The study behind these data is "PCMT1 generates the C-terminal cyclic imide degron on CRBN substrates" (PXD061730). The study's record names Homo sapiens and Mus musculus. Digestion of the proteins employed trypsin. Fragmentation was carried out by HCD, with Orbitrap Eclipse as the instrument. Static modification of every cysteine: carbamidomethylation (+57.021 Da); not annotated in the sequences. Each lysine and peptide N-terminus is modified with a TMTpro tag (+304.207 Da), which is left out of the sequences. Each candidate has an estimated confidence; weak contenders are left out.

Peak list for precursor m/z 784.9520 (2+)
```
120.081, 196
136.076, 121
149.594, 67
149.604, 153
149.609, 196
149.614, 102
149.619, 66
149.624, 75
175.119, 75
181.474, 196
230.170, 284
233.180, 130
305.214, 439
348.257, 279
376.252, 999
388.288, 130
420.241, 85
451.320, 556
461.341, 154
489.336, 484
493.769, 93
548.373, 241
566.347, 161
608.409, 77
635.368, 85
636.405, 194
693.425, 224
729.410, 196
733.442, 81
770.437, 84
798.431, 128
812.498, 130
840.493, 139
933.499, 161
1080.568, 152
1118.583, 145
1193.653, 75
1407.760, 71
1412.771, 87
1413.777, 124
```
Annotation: imm. F = 120.081 | imm. Y = 136.076 | whole tag = 305.214 | a1 = 348.257 | b1 = 376.252 | y1 = 451.320 | a2 = 461.341 | b2 = 489.336 | y2 = 566.347 | a3 = 608.409 | b3 = 636.405 | b4 = 693.425 | y3 = 729.410 | a5 = 812.498 | b5 = 840.493 | y5 = 933.499 | y6 = 1080.568 | b7 = 1118.583 | y7 = 1193.653
Peptide: AIFGFYDK
Probability: 0.99
Competing matches: none close
Molecular formula: C64[13C]14H115N11[15N]4O18 | Precursor mass error: -0.1 ppm | Intensity explained: 66% | Measured neutral mass: 1567.889 Da | Cleavage: one end was not made by the enzyme | Residues the ladder does not order: none